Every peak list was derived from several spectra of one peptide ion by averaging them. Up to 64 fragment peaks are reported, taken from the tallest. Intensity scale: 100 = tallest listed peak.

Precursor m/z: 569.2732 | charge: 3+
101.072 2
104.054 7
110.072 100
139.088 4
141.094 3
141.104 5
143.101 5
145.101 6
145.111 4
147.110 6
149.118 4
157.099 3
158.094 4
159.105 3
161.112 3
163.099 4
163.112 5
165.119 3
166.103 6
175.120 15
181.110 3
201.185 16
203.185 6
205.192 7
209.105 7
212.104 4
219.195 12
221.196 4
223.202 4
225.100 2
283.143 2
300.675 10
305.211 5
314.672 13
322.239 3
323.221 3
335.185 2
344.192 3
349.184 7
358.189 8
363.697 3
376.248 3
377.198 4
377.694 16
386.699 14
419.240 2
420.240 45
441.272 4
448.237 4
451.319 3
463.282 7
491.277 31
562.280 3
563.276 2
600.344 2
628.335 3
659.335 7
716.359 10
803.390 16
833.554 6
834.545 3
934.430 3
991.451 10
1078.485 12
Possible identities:
1. (itraq8)-DAHSGMSGPNAAMR [99%]
Mods: an iTRAQ 8-plex tag on the N-terminus
Formula: C61[13C]7H112N23[15N]O23S2
Bond coverage: 12 of 13
Protein: L-lactate dehydrogenase (lldD, P33232)
Protein positions: 167-180
Marked peaks:
101.072 2 ?
104.054 7 imm(M)
110.072 100 imm(H)
139.088 4 ?
141.094 3 ?
141.104 5 ?
143.101 5 ?
145.101 6 ?
145.111 4 ?
147.110 6 ?
149.118 4 ?
157.099 3 ?
158.094 4 y1-NH3
159.105 3 ?
161.112 3 ?
163.099 4 ?
163.112 5 ?
165.119 3 ?
166.103 6 ?
175.120 15 y1
181.110 3 int AH-CO
201.185 16 ?
203.185 6 ?
205.192 7 ?
209.105 7 int AH
212.104 4 int PN
219.195 12 ?
221.196 4 ?
223.202 4 ?
225.100 2 int HS
283.143 2 int PNA
300.675 10 ?
305.211 5 whole tag
314.672 13 b3++
322.239 3 ?
323.221 3 ?
335.185 2 ?
344.192 3 ?
349.184 7 b4-H2O++
358.189 8 b4++
363.697 3 ?
376.248 3 ?
377.198 4 y3
377.694 16 b5-H2O++
386.699 14 b5++
419.240 2 ?
420.240 45 b1
441.272 4 ?
448.237 4 y4
451.319 3 ?
463.282 7 a2
491.277 31 b2
562.280 3 y5
563.276 2 prec-H2O+++
600.344 2 a3
628.335 3 b3
659.335 7 y6
716.359 10 y7
803.390 16 y8
833.554 6 ?
834.545 3 ?
934.430 3 y9
991.451 10 y10
1078.485 12 y11

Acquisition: Organism of origin: Escherichia coli. Fragmentation was carried out by HCD.